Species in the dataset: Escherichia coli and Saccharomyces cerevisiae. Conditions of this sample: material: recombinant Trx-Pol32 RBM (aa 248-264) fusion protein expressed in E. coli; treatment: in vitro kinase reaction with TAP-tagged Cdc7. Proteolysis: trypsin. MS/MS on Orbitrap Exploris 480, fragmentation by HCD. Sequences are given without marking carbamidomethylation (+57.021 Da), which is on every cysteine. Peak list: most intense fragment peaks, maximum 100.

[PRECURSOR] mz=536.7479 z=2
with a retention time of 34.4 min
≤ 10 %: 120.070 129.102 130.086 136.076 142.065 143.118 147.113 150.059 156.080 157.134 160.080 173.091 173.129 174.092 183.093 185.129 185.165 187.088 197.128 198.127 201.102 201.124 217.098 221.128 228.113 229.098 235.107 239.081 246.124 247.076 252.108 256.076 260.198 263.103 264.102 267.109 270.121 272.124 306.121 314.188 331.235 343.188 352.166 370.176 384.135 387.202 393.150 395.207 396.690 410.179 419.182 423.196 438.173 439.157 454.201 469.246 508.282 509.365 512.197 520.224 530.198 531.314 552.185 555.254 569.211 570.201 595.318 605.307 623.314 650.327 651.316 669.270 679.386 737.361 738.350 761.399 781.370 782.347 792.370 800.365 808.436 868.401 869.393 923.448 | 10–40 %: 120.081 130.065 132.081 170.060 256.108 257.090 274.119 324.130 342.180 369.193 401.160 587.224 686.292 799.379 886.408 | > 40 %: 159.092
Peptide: WSLVGEHNM (prob. 99%)
Formula: C47H69N13O14S; Backbone bonds with an ion: 8 of 8; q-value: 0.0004; Source protein: UDP-N-acetylmuramate--L-alanyl-gamma-D-glutamyl-meso-2,6-diaminoheptandioate ligase (mpl, P37773); Location: 273-281; Precursor neutral mass: 1071.481 Da; Specificity: one end was not made by the enzyme; Order not shown by the fragments: none
Assigned peaks: W immonium at 159.092 | y3 at 401.160 | y5 at 587.224 | y6 at 686.292 | y8 at 886.408 | b2-H2O at 256.108 | b2 at 274.119 | y4-NH3++ at 257.090 | y7 at 799.379 | int. GEH at 324.130 | b3-H2O at 369.193 | int. GEHN at 438.173 | y2 at 264.102 | a2 at 246.124 | int. HN at 252.108 | y5-NH3 at 570.201 | int. VGEH at 423.196 | y6-NH3 at 669.270 | int. GEH-H2O at 306.121 | y8-NH3 at 869.393 | y8-H2O at 868.401 | y4 at 530.198 | int. SL at 201.124 | y3-NH3 at 384.135 | b8 at 923.448 | y5-H2O at 569.211 | b3 at 387.202 | int. EH at 267.109 | y7-NH3 at 782.347 | y7-H2O at 781.370 | y2-NH3 at 247.076 | int. SL-CO at 173.129 | y1 at 150.059 | y4-H2O at 512.197